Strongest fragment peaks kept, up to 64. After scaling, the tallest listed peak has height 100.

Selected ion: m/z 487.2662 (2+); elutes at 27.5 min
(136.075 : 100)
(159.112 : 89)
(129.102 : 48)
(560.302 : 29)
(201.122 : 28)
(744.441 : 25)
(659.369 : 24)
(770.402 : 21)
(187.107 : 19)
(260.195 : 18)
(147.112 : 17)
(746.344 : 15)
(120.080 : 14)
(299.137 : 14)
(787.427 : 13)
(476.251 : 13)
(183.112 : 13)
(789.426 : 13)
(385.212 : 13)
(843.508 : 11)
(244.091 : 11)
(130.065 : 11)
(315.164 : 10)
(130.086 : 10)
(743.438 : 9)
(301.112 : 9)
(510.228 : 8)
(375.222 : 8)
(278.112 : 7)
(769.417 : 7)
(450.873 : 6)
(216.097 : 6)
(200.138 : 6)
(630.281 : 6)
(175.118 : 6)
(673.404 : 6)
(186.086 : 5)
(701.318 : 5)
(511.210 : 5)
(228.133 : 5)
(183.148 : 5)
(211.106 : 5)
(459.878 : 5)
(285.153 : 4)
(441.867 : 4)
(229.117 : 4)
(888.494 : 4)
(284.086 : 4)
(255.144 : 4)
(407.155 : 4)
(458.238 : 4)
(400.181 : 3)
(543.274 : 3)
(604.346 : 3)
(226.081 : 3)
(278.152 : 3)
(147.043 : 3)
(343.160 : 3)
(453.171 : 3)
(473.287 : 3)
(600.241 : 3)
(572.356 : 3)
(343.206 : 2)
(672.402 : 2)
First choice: SVQVGQDLK
Match confidence: 0.99
Formula: C41H72N12O15 | Calculated monoisotopic mass: 972.5240 Da | Explained intensity: 45% | Cleavages seen: 6 of 8 | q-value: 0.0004 | Measured neutral mass: 972.518 Da
Assignments: 129.102 (y(1)-H2O), 130.086 (y(1)-NH3), 147.112 (y(1)), 159.112 (a(2)), 187.107 (b(2)), 260.195 (y(2)), 285.153 (int. QVG), 301.112 (int. GQD), 315.164 (b(3)), 375.222 (y(3)), 385.212 (y(7)-H2O(2+)), 400.181 (int. VGQD), 543.274 (y(5)-NH3), 560.302 (y(5)), 659.369 (y(6)), 769.417 (y(7)-H2O), 770.402 (y(7)-NH3), 787.427 (y(7))

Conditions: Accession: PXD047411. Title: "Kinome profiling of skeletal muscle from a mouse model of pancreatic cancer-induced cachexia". Origin (species): Mus musculus. The study examines how pancreatic cancer-induced cachexia changes the active kinome of skeletal muscle. Mice received orthotopic pancreatic cancer cells or a sham surgery. Quadriceps muscle was collected when tumour-bearing mice showed cachexia and was profiled by kinase inhibitor bead enrichment and LC-MS/MS. Sample details: strain: C57BL/6J; material: quadriceps muscle; extract: multiplexed kinase inhibitor bead enrichment. The enzyme used for digestion was trypsin. Mass spectrometer: Q Exactive HF. Fragmentation method: HCD.